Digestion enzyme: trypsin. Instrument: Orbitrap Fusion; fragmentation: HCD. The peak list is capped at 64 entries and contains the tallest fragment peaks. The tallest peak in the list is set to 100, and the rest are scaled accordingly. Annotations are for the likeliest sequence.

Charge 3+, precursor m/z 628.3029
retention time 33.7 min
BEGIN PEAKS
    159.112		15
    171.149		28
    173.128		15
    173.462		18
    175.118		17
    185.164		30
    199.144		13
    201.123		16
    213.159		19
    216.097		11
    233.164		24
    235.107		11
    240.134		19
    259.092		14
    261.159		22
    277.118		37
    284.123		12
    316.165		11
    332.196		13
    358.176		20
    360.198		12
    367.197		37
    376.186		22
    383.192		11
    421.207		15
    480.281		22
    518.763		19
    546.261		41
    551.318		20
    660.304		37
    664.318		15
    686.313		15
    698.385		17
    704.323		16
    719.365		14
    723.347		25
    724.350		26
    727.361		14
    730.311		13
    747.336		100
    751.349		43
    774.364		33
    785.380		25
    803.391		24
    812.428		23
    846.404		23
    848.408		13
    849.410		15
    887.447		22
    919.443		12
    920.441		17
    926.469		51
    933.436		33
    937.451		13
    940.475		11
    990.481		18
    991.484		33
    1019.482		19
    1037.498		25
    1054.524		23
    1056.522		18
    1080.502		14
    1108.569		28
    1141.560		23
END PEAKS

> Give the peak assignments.
175.12	y1 +R
360.20	y3 +NA
546.26	y5 +GE
660.30	y6 +N
747.34	y7 +S
846.40	y8 +V
933.44	y9 +S
1080.50	y10 +F
421.21	b3 +EKY
704.32	b6 +PDA
803.39	b7 +V
1037.50	b9 +FS
730.31	y7-NH3
240.13	b2-H2O
686.31	b6-H2O
785.38	b7-H2O
1019.48	b9-H2O
284.12	int(PDA)
383.19	int(PDAV)

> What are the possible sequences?
  EKYPDAVFSVSNGENAR (0.99)
Looks chimeric with: LSQNNFALGYK (2+, m/z 627.83): b2 201.12, y3 367.20, y4 480.28, y5 551.32, y6 698.39, y7 812.43, y8 926.47, y9 1054.52, y10 1141.56